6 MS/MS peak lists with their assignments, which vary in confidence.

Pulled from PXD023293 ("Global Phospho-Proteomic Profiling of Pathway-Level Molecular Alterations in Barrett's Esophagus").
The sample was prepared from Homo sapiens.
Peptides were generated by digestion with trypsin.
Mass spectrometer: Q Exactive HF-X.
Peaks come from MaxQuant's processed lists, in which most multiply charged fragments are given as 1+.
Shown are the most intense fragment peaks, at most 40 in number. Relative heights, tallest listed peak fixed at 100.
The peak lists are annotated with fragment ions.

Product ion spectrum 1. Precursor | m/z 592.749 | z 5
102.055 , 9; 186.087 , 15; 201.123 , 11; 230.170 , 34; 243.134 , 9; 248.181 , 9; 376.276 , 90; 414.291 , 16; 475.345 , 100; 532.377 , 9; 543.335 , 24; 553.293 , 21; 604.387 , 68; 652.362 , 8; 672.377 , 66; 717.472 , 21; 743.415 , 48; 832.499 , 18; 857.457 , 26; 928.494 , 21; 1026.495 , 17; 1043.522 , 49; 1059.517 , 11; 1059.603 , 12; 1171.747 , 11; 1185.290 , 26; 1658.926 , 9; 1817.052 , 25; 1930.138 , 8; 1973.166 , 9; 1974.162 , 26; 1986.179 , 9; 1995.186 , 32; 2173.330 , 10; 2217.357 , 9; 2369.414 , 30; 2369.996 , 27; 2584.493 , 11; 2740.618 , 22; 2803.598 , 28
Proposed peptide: no peptide assigned

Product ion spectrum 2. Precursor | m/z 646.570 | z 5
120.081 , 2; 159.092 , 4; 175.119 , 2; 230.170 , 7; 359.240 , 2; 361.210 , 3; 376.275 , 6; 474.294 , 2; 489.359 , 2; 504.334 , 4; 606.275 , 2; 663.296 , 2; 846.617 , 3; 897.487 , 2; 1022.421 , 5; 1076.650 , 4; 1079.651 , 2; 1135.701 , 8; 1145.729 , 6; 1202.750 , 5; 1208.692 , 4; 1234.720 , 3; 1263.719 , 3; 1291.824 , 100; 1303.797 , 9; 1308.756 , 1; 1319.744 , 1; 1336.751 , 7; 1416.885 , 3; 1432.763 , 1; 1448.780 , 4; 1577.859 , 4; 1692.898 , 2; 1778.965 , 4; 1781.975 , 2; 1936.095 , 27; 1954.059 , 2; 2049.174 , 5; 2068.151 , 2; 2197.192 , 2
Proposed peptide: no peptide assigned

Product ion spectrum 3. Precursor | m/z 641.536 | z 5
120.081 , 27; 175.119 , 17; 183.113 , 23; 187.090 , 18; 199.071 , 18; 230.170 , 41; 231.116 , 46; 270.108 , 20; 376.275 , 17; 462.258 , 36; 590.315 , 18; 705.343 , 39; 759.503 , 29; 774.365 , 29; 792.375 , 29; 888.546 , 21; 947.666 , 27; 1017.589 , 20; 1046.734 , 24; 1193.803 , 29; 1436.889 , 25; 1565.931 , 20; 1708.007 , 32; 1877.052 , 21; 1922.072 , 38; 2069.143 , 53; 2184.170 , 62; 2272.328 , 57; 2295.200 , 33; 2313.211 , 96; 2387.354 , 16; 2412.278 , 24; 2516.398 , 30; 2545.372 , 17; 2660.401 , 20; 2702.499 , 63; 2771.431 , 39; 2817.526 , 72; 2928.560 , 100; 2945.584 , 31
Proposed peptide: unidentified

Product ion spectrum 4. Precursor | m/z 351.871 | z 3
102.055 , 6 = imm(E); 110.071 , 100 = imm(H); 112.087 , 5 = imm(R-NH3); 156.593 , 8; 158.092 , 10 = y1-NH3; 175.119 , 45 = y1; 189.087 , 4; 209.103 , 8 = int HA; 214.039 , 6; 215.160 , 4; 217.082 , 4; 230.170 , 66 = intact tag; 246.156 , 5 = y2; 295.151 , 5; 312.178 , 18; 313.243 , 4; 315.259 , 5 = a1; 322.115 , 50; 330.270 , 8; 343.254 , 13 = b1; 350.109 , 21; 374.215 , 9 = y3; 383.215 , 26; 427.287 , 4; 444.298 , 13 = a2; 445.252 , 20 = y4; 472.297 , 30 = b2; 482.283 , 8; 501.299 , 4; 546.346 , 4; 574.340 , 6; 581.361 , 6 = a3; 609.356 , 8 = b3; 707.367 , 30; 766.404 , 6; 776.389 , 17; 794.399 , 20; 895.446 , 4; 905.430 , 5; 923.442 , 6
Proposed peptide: (+229.16)-LEHAQAR
Match probability: 0.90
Other possibilities: none in contention
Chemical formula: C42[13C]4H77N14[15N]O13
Protein: Furin (FURIN, P09958)

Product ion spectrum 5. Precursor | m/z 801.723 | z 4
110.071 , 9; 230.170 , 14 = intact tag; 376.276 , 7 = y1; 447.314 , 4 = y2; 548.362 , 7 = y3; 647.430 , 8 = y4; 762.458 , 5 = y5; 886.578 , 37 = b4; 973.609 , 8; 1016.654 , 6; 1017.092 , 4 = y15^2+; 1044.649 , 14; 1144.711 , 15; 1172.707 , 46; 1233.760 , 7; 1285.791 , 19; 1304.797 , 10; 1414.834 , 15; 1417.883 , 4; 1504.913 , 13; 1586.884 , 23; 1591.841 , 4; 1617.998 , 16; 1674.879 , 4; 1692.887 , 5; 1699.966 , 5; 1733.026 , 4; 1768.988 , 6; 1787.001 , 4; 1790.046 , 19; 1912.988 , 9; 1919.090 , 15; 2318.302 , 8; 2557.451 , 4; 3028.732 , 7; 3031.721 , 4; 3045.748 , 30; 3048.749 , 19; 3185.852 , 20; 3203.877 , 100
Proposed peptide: (+229.16)-AK(+229.16)LDGVQLEGDLSLADK(+229.16)DVTAK(+229.16) picked at isotope +1
Match probability: 0.90
Other possibilities: none in contention
Chemical formula: C130[13C]16H248N30[15N]4O44

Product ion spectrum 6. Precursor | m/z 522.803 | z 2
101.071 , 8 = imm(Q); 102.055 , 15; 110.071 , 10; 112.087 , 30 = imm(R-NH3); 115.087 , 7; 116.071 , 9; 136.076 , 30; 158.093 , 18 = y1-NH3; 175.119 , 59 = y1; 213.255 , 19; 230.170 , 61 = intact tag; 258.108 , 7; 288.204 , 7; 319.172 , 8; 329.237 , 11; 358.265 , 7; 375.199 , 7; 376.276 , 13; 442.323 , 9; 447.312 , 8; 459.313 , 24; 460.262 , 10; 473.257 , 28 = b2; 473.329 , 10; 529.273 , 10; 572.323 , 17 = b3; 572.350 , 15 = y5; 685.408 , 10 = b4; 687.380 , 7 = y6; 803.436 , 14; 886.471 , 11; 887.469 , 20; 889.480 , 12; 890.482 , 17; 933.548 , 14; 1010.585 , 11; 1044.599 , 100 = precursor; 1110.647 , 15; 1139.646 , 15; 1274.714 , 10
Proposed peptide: (+229.16)-QDVLQGR
Match probability: 0.80
Other possibilities: none in contention